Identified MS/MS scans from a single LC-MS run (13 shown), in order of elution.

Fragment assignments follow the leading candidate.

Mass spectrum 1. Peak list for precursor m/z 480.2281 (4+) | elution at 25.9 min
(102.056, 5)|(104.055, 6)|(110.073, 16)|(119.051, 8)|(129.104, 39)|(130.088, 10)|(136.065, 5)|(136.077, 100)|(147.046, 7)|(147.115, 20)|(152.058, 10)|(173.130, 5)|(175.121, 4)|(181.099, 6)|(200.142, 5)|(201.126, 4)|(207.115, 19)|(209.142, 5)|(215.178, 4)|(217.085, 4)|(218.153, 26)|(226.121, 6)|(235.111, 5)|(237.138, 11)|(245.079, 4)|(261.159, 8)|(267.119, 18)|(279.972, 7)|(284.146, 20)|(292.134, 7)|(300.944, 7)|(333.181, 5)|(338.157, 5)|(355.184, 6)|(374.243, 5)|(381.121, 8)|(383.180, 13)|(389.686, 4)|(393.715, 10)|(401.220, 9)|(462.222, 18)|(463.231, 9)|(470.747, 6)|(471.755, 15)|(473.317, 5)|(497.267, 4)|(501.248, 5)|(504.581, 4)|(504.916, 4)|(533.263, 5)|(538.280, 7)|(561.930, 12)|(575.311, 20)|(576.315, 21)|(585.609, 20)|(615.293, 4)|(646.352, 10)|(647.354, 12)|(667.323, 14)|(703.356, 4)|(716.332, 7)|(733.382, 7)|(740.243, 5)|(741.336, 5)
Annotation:
102.056 immonium E
110.073 immonium H
129.104 y1-H2O
130.088 y1-NH3
136.077 immonium Y
147.115 y1
207.115 a2
235.111 b2
261.159 y2
292.134 b3
374.243 y3
473.317 y4
504.581 y13+++
504.916 y13+++ iso1
561.930 y15+++
585.609 y16+++
Sequence: YAGDHDDEANNDKVLNK (prob. 99%)

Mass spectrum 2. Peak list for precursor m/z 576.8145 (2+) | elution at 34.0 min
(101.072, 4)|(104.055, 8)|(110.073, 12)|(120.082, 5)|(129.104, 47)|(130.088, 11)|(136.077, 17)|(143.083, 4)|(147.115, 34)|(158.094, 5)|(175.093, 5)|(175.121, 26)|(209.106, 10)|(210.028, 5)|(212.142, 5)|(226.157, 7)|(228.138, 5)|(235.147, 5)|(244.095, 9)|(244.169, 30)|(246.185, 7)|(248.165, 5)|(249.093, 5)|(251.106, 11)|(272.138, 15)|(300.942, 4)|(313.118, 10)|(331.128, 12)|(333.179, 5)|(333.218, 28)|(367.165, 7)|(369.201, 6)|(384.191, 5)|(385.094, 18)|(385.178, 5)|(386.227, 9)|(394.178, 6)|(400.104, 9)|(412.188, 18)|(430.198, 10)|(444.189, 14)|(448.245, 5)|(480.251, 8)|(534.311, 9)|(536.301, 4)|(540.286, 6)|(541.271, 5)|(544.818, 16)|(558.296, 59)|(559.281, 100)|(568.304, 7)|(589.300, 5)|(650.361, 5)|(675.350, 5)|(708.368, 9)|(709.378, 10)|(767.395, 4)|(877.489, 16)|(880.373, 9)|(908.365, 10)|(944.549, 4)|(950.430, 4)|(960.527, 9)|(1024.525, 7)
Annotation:
104.055 immonium M
120.082 immonium F
129.104 y1-H2O
130.088 y1-NH3
147.115 y1
212.142 b2-CH4SO
333.179 y3
480.251 y4
544.818 precursor-CH4SO++
568.304 precursor-NH3++
650.361 y6
877.489 y9
960.527 y10-CH4SO
1024.525 y10
Sequence: KM[Oxidation]GAVAVFGEK (prob. 90%)

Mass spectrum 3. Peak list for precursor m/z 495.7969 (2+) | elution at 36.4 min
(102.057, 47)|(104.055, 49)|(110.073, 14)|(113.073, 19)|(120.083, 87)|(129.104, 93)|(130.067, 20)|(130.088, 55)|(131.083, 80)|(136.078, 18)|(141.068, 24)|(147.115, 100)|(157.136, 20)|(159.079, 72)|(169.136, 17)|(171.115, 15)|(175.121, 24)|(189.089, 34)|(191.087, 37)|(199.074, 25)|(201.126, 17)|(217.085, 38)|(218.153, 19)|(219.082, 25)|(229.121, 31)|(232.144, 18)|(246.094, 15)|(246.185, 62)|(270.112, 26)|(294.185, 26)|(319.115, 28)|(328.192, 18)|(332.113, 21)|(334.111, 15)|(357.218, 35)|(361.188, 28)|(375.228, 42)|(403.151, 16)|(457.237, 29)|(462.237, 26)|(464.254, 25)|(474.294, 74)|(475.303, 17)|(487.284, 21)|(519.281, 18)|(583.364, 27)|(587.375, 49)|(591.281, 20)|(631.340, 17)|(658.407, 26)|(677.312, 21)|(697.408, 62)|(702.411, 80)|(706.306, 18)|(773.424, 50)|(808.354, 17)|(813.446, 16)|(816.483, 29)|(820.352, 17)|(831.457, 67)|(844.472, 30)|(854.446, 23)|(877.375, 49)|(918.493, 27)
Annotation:
102.057 immonium E
120.083 immonium F
129.104 y1-H2O
130.088 y1-NH3
147.115 y1
294.185 y2
487.284 precursor-NH3++
583.364 b5
591.281 y5-NH3
697.408 b6
816.483 a7
844.472 b7
Sequence: RLLAENFK (prob. 90%)
Further peaks fit a co-eluting peptide: ASEDIVEVK, 2+, precursor 495.27. Ions: b2 159.079, y2 246.185, y3 375.228, b4 403.151, y6 702.411, y7 831.457, y8 918.493

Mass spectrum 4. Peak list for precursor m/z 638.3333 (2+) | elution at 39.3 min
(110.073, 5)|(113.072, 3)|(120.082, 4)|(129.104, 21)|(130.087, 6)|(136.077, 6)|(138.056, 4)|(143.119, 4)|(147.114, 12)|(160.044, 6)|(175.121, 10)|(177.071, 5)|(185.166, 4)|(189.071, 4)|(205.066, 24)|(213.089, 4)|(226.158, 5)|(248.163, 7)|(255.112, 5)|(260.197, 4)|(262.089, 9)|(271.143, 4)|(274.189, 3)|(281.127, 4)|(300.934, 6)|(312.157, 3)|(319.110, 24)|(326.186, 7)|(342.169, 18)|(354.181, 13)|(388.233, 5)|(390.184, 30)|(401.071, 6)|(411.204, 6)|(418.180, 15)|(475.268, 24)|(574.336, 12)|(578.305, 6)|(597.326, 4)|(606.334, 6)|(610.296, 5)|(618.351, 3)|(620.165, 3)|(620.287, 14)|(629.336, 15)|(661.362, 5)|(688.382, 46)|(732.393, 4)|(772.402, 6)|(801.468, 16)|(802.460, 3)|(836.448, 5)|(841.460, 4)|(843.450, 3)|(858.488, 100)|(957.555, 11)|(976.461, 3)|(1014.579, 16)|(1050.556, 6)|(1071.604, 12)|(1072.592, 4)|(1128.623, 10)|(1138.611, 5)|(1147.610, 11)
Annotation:
175.121 y1
177.071 a2
205.066 b2
255.112 b4-CH4SO
262.089 b3
271.143 internal GGGV
274.189 y2
319.110 b4
354.181 b5-CH4SO
388.233 y3
390.184 a5
411.204 b6-CH4SO
418.180 b5
475.268 y4
574.336 y5
606.334 precursor-CH4SO++
688.382 y6
801.468 y7
841.460 y8-NH3
858.488 y8
957.555 y9
1014.579 y10
1071.604 y11
1128.623 y12
Sequence: M[Oxidation]GGGVGINVSNVR (prob. 99%)

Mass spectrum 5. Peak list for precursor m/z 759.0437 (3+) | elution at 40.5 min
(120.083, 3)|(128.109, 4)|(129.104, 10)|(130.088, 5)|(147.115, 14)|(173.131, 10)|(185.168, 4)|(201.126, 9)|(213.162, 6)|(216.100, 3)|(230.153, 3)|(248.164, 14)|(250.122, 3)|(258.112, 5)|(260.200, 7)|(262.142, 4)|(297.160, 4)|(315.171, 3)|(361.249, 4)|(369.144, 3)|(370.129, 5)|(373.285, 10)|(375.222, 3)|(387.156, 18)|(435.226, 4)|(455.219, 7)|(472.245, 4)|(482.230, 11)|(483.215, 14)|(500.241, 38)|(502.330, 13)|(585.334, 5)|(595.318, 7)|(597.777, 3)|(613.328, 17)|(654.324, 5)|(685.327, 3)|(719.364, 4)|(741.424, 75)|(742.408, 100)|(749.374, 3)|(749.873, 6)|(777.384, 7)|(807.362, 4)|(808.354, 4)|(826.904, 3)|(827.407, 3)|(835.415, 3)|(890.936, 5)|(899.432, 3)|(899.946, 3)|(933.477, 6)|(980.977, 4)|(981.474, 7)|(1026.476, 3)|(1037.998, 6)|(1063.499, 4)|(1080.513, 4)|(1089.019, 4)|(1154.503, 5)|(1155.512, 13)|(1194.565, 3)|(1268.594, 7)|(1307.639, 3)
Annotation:
129.104 y1-H2O
130.088 y1-NH3
147.115 y1
173.131 a2
201.126 b2
262.142 y2
297.160 b3-H2O
315.171 b3
375.222 y3
472.245 y4-H2O
654.324 y17+++
719.364 y7
826.904 y15-NH3++
827.407 y15-NH3++ iso1
835.415 y15++
890.936 y16-NH3++
980.977 y17++
981.474 y17++ iso1
1037.998 y18++
1063.499 y10
Sequence: VTNYQQEVHITENGTADIDK (prob. 90%)

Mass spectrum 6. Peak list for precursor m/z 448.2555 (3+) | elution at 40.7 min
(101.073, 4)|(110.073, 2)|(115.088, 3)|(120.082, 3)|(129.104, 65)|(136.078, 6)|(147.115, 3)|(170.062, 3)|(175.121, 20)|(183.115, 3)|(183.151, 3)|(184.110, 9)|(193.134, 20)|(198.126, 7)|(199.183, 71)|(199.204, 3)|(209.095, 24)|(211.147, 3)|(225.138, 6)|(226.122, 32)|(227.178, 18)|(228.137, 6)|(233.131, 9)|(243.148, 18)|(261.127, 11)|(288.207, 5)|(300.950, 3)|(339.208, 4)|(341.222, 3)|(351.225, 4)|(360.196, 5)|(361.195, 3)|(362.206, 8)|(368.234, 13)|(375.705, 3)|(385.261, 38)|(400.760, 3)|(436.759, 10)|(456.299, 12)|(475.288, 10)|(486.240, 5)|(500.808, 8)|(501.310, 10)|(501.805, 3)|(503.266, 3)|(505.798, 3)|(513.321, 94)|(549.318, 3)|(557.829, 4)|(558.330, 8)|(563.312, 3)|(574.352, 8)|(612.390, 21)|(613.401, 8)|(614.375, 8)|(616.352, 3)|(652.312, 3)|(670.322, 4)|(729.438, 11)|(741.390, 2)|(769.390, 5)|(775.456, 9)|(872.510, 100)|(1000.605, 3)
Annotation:
129.104 y1-H2O
147.115 y1
362.206 y4
475.288 y5
486.240 b4
574.352 y6
652.312 b6-H2O
670.322 b6
769.390 b7
Sequence: DDRVPSVVIGASK (prob. 90%)
Further peaks fit a co-eluting peptide: LLNKPYVGAPLR, 3+, precursor 447.61. Ions: y1 175.121, b2 227.178, y2 288.207, b3 341.222, y3 385.261, y4 456.299, y5 513.321, y6 612.390, b6 729.438, y7 775.456, y8 872.510, y9 1000.605

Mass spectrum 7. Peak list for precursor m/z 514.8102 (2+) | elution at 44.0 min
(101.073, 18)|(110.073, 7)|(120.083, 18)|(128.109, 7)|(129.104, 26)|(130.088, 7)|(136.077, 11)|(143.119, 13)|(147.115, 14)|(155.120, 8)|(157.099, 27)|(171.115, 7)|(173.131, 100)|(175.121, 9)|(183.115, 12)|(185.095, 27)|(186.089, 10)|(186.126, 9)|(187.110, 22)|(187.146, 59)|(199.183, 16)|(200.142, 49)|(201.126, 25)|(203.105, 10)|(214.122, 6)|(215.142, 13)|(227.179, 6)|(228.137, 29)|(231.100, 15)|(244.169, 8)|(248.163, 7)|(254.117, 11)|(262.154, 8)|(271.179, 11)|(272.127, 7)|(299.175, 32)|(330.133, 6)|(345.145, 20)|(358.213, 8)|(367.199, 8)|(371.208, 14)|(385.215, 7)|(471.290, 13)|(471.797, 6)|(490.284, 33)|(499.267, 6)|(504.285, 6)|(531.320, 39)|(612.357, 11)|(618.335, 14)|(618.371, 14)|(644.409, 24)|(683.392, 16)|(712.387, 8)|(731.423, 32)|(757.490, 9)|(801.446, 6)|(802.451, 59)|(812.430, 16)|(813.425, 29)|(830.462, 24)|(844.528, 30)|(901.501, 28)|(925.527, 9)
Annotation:
129.104 y1-H2O
130.088 y1-NH3
147.115 y1
157.099 a2
185.095 b2
248.163 y2
254.117 b3-H2O
272.127 b3
367.199 b4-H2O
385.215 b4
471.290 y9++
531.320 y5
644.409 y6
757.490 y7
844.528 y8
Sequence: SPSILPSVTK (prob. 99%)
Further peaks fit a co-eluting peptide: TVTENVAFALQHSK, 3+, precursor 515.61. Ions: b2 201.126, y3 371.208, y4 499.267, y5 612.357, y6 683.392, y7 830.462, y8 901.501

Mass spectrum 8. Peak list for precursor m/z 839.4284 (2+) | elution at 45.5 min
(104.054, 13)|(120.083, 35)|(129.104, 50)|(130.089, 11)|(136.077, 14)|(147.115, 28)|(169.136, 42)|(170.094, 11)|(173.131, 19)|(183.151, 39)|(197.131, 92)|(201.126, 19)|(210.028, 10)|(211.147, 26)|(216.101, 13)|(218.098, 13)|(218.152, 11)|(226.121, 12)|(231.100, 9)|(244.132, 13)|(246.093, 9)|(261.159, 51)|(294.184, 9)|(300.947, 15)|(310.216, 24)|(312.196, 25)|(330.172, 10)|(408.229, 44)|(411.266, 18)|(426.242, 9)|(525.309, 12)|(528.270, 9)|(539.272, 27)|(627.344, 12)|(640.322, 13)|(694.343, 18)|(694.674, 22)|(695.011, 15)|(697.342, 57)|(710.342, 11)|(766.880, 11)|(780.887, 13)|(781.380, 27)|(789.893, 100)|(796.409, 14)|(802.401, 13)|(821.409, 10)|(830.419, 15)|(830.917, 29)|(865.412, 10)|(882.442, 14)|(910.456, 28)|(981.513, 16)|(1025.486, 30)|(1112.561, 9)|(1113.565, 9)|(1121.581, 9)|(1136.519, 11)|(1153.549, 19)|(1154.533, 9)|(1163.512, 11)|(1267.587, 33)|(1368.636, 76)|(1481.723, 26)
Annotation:
104.054 immonium M
120.083 immonium F
129.104 y1-H2O
130.089 y1-NH3
147.115 y1
169.136 a2
183.151 internal PI-CO
197.131 b2
211.147 internal PI
216.101 internal TN
244.132 y2-NH3
261.159 y2
294.184 internal PIT-H2O
310.216 b3
312.196 internal PIT
408.229 y3
411.266 b4
426.242 internal PITN
525.309 b5
539.272 y4
640.322 y5
697.342 y6
780.887 y14-H2O++
781.380 y14-NH3++
789.893 y14++
796.409 y7
830.419 precursor-H2O++
830.917 precursor-NH3++
865.412 b8-NH3
882.442 b8
910.456 y8
981.513 b9
1025.486 y9
1121.581 b11-H2O
1136.519 y10-NH3
1153.549 y10
1267.587 y11
1368.636 y12
1481.723 y13
Sequence: VPITNQDNVGTMFNK (prob. 99%)

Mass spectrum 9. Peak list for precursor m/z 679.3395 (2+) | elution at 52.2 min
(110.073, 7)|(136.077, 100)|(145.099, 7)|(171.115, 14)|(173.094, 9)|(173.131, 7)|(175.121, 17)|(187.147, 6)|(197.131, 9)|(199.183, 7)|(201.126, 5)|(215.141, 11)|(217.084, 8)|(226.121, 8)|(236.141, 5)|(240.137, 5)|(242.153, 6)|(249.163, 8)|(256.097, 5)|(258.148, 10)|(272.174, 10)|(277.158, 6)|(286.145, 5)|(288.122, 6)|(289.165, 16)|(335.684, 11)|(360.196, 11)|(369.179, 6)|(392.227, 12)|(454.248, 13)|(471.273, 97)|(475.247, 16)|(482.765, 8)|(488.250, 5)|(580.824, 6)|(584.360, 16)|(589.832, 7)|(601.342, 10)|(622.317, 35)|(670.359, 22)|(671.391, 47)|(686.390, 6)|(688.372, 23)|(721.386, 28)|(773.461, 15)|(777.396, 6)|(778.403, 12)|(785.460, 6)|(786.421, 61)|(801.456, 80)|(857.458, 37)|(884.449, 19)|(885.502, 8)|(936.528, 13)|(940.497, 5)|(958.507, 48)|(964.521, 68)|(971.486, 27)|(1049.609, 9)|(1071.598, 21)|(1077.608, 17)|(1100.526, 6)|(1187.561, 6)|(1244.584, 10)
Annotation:
136.077 immonium Y
171.115 b2
175.121 y1
240.137 b3-H2O
258.148 b3
289.165 y3
369.179 b4-H2O
475.247 y4
622.317 y5
721.386 y6
884.449 y7
971.486 y8
1100.526 y9
1187.561 y10
1244.584 y11
Sequence: LGSESYVFWGGR (prob. 99%)
Further peaks fit a co-eluting peptide: RETTISLYLTADSLPQAR, 3+, precursor 679.04. Ions: y4 471.273, b4 488.250, y5 584.360, b5 601.342, y6 671.391, b6 688.372, y7 786.421, b7 801.456, y8 857.458, y9 958.507, b8 964.521, y10 1071.598, b9 1077.608

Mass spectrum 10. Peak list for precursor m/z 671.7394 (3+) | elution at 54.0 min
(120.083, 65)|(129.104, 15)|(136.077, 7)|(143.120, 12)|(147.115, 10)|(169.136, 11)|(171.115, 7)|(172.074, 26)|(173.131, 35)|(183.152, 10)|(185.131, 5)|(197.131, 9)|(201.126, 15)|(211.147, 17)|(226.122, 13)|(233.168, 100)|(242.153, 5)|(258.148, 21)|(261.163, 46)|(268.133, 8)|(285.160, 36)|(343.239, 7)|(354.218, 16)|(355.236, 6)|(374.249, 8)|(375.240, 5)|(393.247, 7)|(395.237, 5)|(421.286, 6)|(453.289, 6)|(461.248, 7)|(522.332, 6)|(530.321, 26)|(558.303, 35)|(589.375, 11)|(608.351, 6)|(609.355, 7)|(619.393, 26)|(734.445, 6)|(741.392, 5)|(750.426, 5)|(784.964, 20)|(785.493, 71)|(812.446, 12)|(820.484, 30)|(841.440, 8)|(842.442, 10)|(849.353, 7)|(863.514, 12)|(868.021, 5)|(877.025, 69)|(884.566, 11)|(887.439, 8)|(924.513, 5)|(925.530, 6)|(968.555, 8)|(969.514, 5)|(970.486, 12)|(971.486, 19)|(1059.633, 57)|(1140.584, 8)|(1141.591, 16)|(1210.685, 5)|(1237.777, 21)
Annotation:
120.083 immonium F
169.136 internal VP-CO
173.131 internal VT-CO
185.131 internal LA
197.131 internal VP
201.126 internal VT
226.122 internal PQ
233.168 a2
261.163 b2
354.218 internal PQK
374.249 b3
375.240 y3
453.289 internal PQKV
589.375 y5
619.393 y11++
734.445 y13++
784.964 y14++
785.493 y7
820.484 y15++
868.021 b16-NH3++
877.025 y16++
884.566 y8
1237.777 y11
Sequence: FILATTEPQKVPVTILSR (prob. 90%)

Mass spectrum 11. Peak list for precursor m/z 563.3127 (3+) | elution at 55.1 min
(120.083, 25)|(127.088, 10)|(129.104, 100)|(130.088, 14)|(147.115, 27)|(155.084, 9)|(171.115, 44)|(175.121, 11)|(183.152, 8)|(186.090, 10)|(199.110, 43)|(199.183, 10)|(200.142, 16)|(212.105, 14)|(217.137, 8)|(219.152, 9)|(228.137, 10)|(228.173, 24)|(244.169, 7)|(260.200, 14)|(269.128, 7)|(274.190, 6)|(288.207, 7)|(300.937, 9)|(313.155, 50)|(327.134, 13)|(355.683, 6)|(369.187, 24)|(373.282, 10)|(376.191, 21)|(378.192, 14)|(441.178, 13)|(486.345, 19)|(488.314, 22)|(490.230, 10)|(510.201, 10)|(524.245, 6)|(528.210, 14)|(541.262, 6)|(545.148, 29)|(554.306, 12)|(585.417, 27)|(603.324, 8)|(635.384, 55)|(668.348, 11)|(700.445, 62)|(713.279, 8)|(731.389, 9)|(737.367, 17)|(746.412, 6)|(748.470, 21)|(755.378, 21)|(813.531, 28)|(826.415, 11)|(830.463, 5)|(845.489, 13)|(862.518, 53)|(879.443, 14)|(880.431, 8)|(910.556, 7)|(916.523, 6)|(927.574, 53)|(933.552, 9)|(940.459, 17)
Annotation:
120.083 immonium F
129.104 y1-H2O
130.088 y1-NH3
147.115 y1
228.173 b2
260.200 y2
327.134 internal PND
369.187 b7-H2O++
373.282 y3
376.191 internal LFD
378.192 b7++
441.178 internal PNDN
488.314 y4
528.210 internal PNDNS
635.384 y5
668.348 b6
737.367 b7-H2O
748.470 y6
755.378 b7
826.415 b8
845.489 y7-NH3
862.518 y7
916.523 y8-NH3
933.552 y8
940.459 b9
Sequence: KVPNDNSANLFDLIK (prob. 99%)

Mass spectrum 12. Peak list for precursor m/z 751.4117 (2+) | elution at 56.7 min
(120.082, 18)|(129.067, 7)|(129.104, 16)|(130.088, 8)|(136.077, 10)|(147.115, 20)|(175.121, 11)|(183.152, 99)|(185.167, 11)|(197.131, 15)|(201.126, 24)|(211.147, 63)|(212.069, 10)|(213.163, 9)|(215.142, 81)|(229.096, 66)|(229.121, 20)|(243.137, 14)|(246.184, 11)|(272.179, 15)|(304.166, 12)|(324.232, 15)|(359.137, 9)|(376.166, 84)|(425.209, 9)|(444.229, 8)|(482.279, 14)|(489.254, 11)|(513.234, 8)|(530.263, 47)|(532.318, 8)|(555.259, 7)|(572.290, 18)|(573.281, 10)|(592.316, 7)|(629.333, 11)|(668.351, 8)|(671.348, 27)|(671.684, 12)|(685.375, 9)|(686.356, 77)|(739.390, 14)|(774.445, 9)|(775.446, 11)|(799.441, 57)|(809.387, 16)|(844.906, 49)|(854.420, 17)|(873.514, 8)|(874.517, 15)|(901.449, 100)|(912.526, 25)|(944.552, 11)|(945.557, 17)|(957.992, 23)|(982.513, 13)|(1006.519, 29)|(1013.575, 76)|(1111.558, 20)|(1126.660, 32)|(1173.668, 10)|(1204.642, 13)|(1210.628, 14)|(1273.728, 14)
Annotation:
120.082 immonium F
175.121 y1
212.069 b2-NH3
229.096 b2
304.166 y2
359.137 b3-NH3
376.166 b3
489.254 b4
513.234 y4-NH3
530.263 y4
572.290 b5-H2O
629.333 y5
668.351 y6-H2O
685.375 b6-H2O
686.356 y6
799.441 y7
912.526 y8
1013.575 y9
1126.660 y10
1273.728 y11
Sequence: NNFITIIGVPEER (prob. 99%)
Further peaks fit a co-eluting peptide: EIPIIADEYVEKDFGTGMVK, 3+, precursor 752.06. Ions: y1 147.115, b2 243.137, y2 246.184, y6 592.316, y7 739.390, y8 854.420, y9 982.513, y10 1111.558, y11 1210.628

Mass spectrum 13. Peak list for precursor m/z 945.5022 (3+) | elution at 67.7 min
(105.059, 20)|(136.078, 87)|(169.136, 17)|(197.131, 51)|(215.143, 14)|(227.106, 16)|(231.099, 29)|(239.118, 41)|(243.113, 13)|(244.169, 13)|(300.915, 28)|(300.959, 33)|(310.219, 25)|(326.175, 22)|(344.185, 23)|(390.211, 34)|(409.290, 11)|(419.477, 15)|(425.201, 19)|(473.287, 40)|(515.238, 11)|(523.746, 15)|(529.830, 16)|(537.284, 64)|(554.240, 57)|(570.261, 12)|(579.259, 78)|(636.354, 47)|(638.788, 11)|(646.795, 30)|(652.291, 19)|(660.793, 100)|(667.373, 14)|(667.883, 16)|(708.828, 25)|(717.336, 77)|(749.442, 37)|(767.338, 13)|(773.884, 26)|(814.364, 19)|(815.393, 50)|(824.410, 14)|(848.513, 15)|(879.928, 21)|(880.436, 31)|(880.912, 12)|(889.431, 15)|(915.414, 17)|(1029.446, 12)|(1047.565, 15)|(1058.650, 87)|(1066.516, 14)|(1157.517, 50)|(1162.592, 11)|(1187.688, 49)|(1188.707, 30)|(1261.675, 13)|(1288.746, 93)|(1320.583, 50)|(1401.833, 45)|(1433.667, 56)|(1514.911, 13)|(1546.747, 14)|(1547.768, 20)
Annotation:
136.078 immonium Y
169.136 internal PV-CO
197.131 internal PV
215.143 internal IT
227.106 internal EP
231.099 internal TE
239.118 b2
243.113 internal NQ
310.219 internal LPV
326.175 internal ITE-H2O
344.185 internal ITE
390.211 y4
425.201 b3
473.287 y9++
515.238 b8++
529.830 y10++
537.284 y5
554.240 b4
570.261 b9-H2O++
579.259 b9++
636.354 y6
652.291 b10-NH3++
660.793 b10++
708.828 b11-NH3++
717.336 b11++
749.442 y7
773.884 b12++
814.364 b6
815.393 b13-H2O++
824.410 b13++
848.513 y8
879.928 b14-H2O++
880.436 b14-H2O++ iso1
915.414 b7
1029.446 b8
1058.650 y10
1157.517 b9
1187.688 y11
1288.746 y12
1320.583 b10
1401.833 y13
1433.667 b11
1514.911 y14
1546.747 b12
Sequence: THWEPYTNQYLITELPVLVFGTGR (prob. 99%)

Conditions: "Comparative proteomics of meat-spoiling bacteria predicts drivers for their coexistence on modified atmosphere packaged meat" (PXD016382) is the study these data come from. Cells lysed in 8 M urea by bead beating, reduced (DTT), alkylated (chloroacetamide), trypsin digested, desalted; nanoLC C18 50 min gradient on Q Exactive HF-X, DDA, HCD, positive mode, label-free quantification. Conditions of this sample: material: bacterial cells; medium: meat simulation medium; time: exponential growth phase. Peptides were generated by digestion with trypsin. For these measurements the instrument was Q Exactive HF-X and fragmentation was done by HCD.